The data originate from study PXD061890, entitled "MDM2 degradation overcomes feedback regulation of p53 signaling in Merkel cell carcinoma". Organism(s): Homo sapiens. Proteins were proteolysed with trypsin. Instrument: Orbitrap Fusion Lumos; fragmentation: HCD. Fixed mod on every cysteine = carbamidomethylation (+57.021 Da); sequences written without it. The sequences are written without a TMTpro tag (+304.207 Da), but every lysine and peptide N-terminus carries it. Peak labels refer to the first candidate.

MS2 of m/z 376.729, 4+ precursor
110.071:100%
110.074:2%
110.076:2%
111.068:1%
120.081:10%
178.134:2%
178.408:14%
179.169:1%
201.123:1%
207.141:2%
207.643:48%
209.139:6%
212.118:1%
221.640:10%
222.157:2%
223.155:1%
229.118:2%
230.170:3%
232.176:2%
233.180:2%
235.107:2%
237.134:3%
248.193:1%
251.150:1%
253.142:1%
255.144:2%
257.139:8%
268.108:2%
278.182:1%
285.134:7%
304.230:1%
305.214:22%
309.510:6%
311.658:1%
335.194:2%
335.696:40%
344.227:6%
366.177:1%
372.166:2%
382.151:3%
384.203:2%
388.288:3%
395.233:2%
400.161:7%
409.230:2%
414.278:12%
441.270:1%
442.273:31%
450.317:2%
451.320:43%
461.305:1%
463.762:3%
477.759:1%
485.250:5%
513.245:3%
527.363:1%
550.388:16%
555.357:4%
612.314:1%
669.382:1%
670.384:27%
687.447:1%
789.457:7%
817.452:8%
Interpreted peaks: [(451.320, "y1"), (550.388, "y2"), (687.447, "y3"), (344.227, "y3++"), (442.273, "b1"), (221.640, "b1++"), (555.357, "b2"), (278.182, "b2++"), (670.384, "b3"), (335.696, "b3++"), (817.452, "b4"), (409.230, "b4++"), (477.759, "b5++"), (414.278, "a1"), (527.363, "a2"), (789.457, "a4"), (201.123, "LD-CO internal"), (209.139, "HV-CO internal"), (229.118, "LD internal"), (237.134, "HV internal"), (257.139, "FH-CO internal"), (285.134, "FH internal"), (384.203, "FHV internal"), (400.161, "DFH internal"), (513.245, "LDFH internal"), (110.071, "Imm-H"), (120.081, "Imm-F"), (305.214, "tag ion")]
Top hit: HLDFHVK - high
Modified residues: only the fixed ones; Formula: C58[13C]14H112N14[15N]4O16; Monoisotopic mass: 1502.8855 Da; Matched intensity: 75%; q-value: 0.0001